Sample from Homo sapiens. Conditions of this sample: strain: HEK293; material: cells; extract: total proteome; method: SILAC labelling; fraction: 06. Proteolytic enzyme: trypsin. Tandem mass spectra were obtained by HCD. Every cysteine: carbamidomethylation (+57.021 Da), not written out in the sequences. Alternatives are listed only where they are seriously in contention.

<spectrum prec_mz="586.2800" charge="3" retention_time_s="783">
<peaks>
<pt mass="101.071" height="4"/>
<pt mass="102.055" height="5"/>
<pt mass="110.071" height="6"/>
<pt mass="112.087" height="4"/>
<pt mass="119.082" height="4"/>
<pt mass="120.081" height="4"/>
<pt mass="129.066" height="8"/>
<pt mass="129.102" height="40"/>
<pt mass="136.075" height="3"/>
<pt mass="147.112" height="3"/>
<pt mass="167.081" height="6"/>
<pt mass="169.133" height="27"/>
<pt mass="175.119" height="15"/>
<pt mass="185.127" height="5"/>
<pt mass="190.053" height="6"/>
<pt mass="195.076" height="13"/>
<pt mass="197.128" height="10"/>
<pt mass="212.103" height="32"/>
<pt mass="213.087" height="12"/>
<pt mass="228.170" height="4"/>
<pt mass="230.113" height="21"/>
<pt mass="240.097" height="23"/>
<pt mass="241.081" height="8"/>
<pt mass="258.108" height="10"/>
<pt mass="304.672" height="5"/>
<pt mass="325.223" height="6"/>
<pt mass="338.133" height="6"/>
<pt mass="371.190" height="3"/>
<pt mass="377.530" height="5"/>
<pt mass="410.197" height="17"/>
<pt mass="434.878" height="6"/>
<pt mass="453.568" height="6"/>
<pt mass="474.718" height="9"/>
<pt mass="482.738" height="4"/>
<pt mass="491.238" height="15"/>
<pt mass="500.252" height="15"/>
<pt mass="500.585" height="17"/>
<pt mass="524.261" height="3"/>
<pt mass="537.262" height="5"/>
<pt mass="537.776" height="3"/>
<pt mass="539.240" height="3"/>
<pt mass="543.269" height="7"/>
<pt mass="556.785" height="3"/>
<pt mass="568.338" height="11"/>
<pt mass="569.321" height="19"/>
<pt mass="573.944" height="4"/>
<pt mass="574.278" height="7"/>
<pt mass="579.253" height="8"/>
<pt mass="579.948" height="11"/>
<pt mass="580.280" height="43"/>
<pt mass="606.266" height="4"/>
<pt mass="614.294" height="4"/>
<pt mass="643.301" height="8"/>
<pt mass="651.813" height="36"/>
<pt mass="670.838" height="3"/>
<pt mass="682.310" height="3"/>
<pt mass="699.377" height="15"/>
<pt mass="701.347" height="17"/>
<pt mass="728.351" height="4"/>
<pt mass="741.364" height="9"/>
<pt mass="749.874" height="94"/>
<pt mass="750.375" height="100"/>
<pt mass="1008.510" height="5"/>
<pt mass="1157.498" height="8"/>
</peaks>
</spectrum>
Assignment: QEPVKPEEGRDMANR as its M+1 isotope
Match probability: 70%
Next best: Q(deam)EPVKPEEGRDMANR - 20%
Source protein: Transforming protein RhoA (RHOA, P61586); Measured neutral mass: 1755.818 Da (M+1 peak)
Explained peaks under the best match:
mz,ion
175.12,y1
491.24,y4
606.27,y5
410.20,y7^2+
474.72,y8^2+
539.24,y9^2+
651.81,y11^2+
701.35,y12^2+
749.87,y13^2+
500.25,y13^3+
543.27,y14^3+
258.11,b2
1157.50,y10-NH3
579.25,y10-NH3^2+
643.30,y11-NH3^2+
741.36,y13-NH3^2+
240.10,b2-H2O
241.08,b2-NH3
338.13,b3-NH3
101.07,a1
230.11,a2
579.95,p-H2O^3+
580.28,p-NH3^3+
169.13,internal PV-CO
197.13,internal PV
228.17,internal VK
325.22,internal PVK
102.06,imm. E
112.09,imm. R-NH3
500.59,y13^3+ 13C
750.38,y13^2+ 13C